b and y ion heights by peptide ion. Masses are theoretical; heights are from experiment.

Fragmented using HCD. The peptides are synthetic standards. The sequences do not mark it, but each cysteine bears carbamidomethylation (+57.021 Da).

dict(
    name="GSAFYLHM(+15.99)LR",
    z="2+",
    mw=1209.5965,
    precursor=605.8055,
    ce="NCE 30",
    peaks=[(145.061, 234, "b2"), (175.119, 696, "y1"), (216.098, 402, "b3"), (288.203, 153, "y2"), (363.166, 203, "b4"), (424.726, 373, "y6^2"), (435.238, 268, "y3"), (498.260, 496, "y7^2"), (533.779, 191, "y8^2"), (572.297, 999, "y4"), (577.295, 400, "y9^2"), (685.381, 572, "y5"), (848.445, 494, "y6")]
)

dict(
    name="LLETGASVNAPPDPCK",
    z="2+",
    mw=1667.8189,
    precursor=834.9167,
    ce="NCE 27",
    peaks=[(147.113, 55, "y1"), (227.175, 293, "b2"), (307.143, 26, "y2"), (356.218, 109, "b3"), (404.196, 450, "y3"), (457.266, 69, "b4"), (499.242, 18, "y9^2"), (514.287, 27, "b5"), (519.223, 24, "y4"), (585.324, 76, "b6"), (616.276, 96, "y5"), (657.311, 48, "y13^2"), (672.356, 25, "b7"), (713.329, 999, "y6"), (721.833, 29, "y14^2"), (778.375, 37, "y15^2"), (784.366, 188, "y7"), (885.468, 33, "b9"), (898.409, 298, "y8"), (956.505, 147, "b10"), (997.477, 156, "y9"), (1084.509, 301, "y10"), (1155.546, 124, "y11"), (1212.568, 285, "y12"), (1313.615, 209, "y13"), (1442.658, 111, "y14")]
)

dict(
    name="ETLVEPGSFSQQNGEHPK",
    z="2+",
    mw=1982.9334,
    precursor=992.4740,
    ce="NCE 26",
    peaks=[(231.098, 46, "b2"), (244.166, 157, "y2"), (344.182, 240, "b3"), (381.224, 47, "y3"), (443.250, 314, "b4"), (567.289, 48, "y5"), (572.293, 332, "b5"), (681.331, 47, "y6"), (706.831, 999, "y13^2"), (726.367, 18, "b7"), (771.353, 355, "y14^2"), (809.390, 44, "y7"), (813.399, 17, "b8"), (820.887, 153, "y15^2"), (877.429, 112, "y16^2"), (927.953, 25, "y17^2"), (937.449, 25, "y8"), (960.467, 51, "b9"), (1024.481, 148, "y9"), (1171.549, 78, "y10"), (1258.581, 44, "y11"), (1315.603, 46, "y12"), (1412.655, 900, "y13"), (1541.698, 158, "y14")]
)

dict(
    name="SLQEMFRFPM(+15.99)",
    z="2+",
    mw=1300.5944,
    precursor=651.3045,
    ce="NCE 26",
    peaks=[(166.053, 41, "y1"), (201.123, 329, "b2"), (263.106, 878, "y2"), (329.182, 285, "b3"), (410.174, 314, "y3"), (422.696, 49, "y6^2"), (446.721, 9, "b7^2"), (458.225, 346, "b4"), (487.217, 9, "y7^2"), (520.255, 17, "b8^2"), (551.246, 573, "y8^2"), (566.276, 532, "y4"), (568.781, 43, "b9^2"), (589.265, 129, "b5"), (607.788, 53, "y9^2"), (713.344, 914, "y5"), (736.333, 61, "b6"), (844.384, 723, "y6"), (892.435, 297, "b7"), (973.427, 999, "y7"), (1039.503, 633, "b8"), (1101.486, 379, "y8")]
)

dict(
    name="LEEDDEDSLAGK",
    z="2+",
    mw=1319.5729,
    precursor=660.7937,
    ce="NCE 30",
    peaks=[(147.113, 238, "y1"), (204.134, 243, "y2"), (243.134, 884, "b2"), (275.171, 338, "y3"), (372.177, 104, "b3"), (388.255, 90, "y4"), (475.287, 142, "y5"), (590.314, 218, "y6"), (719.357, 196, "y7"), (834.384, 226, "y8"), (949.411, 462, "y9"), (1078.453, 999, "y10"), (1207.496, 223, "y11")]
)

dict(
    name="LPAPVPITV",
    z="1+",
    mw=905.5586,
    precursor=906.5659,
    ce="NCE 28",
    peaks=[(211.144, 234, "b2"), (219.134, 85, "y2"), (282.181, 126, "b3"), (332.218, 10, "y3"), (379.234, 130, "b4"), (429.271, 963, "y4"), (478.302, 999, "b5"), (528.339, 23, "y5"), (575.355, 68, "b6"), (625.392, 457, "y6"), (688.439, 246, "b7"), (696.429, 79, "y7"), (789.487, 76, "b8"), (793.482, 99, "y8")]
)